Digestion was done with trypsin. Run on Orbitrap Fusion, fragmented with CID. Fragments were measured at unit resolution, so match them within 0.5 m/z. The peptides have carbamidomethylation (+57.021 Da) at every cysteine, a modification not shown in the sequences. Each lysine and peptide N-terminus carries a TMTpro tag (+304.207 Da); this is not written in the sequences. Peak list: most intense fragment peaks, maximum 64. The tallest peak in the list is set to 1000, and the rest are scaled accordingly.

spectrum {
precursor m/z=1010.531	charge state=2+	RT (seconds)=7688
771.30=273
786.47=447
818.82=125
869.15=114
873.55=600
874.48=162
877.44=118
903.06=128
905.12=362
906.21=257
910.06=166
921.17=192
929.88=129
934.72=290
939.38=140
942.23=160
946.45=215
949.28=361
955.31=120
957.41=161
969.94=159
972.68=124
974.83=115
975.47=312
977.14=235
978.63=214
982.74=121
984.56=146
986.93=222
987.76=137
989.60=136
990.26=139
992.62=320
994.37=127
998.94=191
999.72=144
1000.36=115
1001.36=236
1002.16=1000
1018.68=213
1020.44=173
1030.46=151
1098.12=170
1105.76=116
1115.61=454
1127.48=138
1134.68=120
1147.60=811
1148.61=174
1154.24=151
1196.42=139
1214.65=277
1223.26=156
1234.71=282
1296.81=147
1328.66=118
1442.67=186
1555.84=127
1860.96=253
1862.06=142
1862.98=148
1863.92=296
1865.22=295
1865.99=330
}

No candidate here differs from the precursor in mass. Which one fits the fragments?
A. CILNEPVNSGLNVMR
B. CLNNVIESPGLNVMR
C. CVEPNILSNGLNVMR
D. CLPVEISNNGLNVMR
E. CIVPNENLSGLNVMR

B, i.e. CLNNVIESPGLNVMR. Count of matched b and y ions: 4 for A, 12 for B, 1 for C, 3 for D and 2 for E.

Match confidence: 99%
Explained peaks: y7 = 786.47, y8 = 873.55, y10 = 1115.61, y11 = 1214.65, y12 = 1328.66, y13 = 1442.67, y14 = 1555.84, b6 = 1018.68, b7 = 1147.60, b8 = 1234.71, y9-H2O = 984.56, a5 = 877.44, y8 iso1 = 874.48, b7 iso1 = 1148.61